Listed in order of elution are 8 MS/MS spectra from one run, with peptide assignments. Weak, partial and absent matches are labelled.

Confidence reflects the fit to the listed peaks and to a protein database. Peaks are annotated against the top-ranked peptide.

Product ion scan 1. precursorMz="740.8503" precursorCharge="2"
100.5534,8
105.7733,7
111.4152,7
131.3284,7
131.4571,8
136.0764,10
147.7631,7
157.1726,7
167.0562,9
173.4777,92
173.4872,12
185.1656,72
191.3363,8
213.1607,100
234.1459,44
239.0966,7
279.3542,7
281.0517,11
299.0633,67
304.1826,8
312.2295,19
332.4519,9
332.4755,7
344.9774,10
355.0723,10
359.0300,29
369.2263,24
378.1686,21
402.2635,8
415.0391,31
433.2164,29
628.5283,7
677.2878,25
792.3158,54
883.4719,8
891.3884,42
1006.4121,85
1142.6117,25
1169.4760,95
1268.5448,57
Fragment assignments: {"y4": 433.2164, "y6 +ED": 677.2878, "y7 +D": 792.3158, "y8 +V": 891.3884, "y9 +D": 1006.4121, "y10 +Y": 1169.4760, "y11 +V": 1268.5448, "b2 +LV": 213.1607, "b3 +V": 312.2295, "a2": 185.1656, "internal VYD": 378.1686, "Y immonium": 136.0764}
Rank 1: LVVYDVDEDSGNR - 0.99
Molecular formula: C62H97N17O25; Bond coverage: 7 of 12; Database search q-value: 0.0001

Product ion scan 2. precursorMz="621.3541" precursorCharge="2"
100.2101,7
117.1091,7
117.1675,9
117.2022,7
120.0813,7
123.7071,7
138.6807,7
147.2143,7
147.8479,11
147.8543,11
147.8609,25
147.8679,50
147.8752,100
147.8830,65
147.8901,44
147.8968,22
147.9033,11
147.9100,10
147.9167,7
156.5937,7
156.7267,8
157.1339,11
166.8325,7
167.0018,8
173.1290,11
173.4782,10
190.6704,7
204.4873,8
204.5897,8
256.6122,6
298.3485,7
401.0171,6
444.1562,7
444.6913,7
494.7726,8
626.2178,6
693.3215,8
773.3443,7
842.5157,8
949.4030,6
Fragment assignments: {"y8": 842.5157}
Rank 1: AAAWLATQKPGK - 0.60; alternatively none of these - 0.40

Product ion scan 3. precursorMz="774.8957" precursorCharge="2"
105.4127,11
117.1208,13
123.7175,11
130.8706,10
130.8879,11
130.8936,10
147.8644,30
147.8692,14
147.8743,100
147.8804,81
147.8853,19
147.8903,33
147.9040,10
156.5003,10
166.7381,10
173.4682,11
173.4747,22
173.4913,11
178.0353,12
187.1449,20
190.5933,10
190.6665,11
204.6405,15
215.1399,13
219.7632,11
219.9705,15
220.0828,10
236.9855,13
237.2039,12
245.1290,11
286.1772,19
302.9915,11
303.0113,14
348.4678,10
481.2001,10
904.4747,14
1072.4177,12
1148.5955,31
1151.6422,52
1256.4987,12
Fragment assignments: {"y8": 904.4747, "y10 +PF": 1148.5955, "b2 +TL": 215.1399, "b3 +A": 286.1772, "a2": 187.1449}
Rank 1: TLADPFAGQLNM(+15.99)VR - 0.90
Molecular formula: C67H109N19O21S; Bond coverage: 4 of 13; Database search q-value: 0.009

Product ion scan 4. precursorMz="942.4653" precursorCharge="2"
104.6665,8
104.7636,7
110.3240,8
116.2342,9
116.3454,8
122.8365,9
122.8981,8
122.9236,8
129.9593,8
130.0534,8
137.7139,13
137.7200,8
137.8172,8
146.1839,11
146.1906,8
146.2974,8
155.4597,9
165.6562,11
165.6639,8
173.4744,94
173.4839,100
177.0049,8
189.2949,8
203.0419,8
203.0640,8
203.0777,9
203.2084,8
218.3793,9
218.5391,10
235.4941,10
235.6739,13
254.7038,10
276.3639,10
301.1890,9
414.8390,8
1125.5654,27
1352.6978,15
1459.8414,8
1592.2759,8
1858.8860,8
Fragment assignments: {"y9": 1125.5654, "y12 +GAV": 1352.6978}
Rank 1: ALMDTGAVC(+57.02)IAYETIQK - 0.60; alternatively none of these - 0.40

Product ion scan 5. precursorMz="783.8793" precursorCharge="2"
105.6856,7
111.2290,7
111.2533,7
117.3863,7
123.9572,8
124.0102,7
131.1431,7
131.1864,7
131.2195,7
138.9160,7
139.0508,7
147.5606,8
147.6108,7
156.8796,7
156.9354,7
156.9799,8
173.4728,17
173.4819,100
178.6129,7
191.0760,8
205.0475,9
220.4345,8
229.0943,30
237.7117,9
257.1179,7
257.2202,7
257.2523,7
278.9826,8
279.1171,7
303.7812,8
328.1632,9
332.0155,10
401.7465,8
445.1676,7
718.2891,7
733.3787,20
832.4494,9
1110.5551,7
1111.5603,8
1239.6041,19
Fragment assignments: {"y7": 733.3787, "y8 +V": 832.4494, "y10 +FM": 1110.5551, "y11 +E": 1239.6041, "b2 +NN": 229.0943, "b3 +V": 328.1632, "b6-NH3": 718.2891, "y10 isotope": 1111.5603}
Rank 1: NNVEFMVADEASLK - 0.90
Molecular formula: C67H107N17O24S; Bond coverage: 5 of 13; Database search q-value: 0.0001

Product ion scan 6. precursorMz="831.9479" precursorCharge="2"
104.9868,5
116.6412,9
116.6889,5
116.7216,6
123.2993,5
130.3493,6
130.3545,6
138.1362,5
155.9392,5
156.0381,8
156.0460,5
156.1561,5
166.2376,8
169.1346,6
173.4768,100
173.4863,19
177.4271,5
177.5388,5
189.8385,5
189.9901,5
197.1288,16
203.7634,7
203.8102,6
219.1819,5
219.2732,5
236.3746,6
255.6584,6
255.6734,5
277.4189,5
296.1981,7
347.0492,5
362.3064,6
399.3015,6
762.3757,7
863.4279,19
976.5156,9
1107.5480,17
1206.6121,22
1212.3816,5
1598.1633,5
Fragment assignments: {"y7": 762.3757, "y8 +T": 863.4279, "y9 +L": 976.5156, "y10 +M": 1107.5480, "y11 +V": 1206.6121}
Rank 1: FIPVVMLTTESQAAR - 0.90
Molecular formula: C74H123N19O22S; Bond coverage: 5 of 14; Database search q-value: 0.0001

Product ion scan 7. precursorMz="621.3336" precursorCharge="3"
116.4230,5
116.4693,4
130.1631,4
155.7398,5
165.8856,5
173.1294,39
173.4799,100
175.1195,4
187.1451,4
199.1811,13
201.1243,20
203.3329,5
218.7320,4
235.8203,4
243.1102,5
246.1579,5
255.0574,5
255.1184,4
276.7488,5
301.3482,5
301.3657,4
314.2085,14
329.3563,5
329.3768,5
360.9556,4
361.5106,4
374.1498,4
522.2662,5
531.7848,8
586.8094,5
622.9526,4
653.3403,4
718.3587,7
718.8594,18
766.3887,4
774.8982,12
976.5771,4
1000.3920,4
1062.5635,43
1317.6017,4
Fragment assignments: {"y1 +R": 175.1195, "y2 +A": 246.1579, "y4 +FE": 522.2662, "y9": 1062.5635, "y9 2+": 531.7848, "y12 2+ +MNQ": 718.3587, "y13 2+ +I": 774.8982, "b2 +SL": 201.1243, "b3 +I": 314.2085, "y10-H2O 2+": 586.8094, "y13-NH3 2+": 766.3887, "a2": 173.1294, "internal NQ": 243.1102, "internal MNQ": 374.1498}
Rank 1: SLIIMNQPSLDKFEAR - 0.90
Molecular formula: C82H136N22O25S; Bond coverage: 7 of 15; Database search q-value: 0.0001

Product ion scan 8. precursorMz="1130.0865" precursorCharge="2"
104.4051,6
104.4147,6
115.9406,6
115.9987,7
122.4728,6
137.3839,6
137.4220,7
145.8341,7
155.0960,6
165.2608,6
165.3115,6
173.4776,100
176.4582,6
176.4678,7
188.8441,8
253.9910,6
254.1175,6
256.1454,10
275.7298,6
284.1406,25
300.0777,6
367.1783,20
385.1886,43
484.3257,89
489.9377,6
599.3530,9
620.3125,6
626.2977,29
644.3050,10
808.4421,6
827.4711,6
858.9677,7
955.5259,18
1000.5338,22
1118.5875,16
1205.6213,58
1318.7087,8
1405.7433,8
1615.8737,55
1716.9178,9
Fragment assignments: {"y4": 484.3257, "y5 +D": 599.3530, "y7 +DL": 827.4711, "y9 +GA": 955.5259, "y10 +Y": 1118.5875, "y11 +S": 1205.6213, "y12 +I": 1318.7087, "y13 +S": 1405.7433, "y15 +PL": 1615.8737, "y15 2+": 808.4421, "y16 +T": 1716.9178, "y16 2+": 858.9677, "y18 2+ +PW": 1000.5338, "b6": 644.3050, "b6-H2O": 626.2977, "internal PW-CO": 256.1454, "internal PW": 284.1406, "internal TPW-H2O": 367.1783, "internal TPW": 385.1886}
Rank 1: SATPWTPLSISYGADLDPVIR - 0.99
Molecular formula: C103H159N25O32; Bond coverage: 11 of 20; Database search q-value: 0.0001

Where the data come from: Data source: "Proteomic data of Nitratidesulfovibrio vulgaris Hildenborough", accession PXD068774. Organism of origin: Nitratidesulfovibrio vulgaris str. Hildenborough. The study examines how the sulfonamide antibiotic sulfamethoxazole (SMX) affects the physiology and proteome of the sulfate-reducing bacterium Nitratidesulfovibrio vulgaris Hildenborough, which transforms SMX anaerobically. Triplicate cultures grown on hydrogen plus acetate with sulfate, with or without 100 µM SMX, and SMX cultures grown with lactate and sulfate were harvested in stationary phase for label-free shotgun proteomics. The sample: strain: Hildenborough DSM 644; material: whole cell pellet; treatment: no sulfamethoxazole; dose: 0 µM; medium: hydrogen, acetate, sulfate; time: day 31, late stationary phase; extract: tryptic digest of crude extract. Peptides were generated by digestion with trypsin. MS/MS on Orbitrap Fusion, fragmentation by HCD.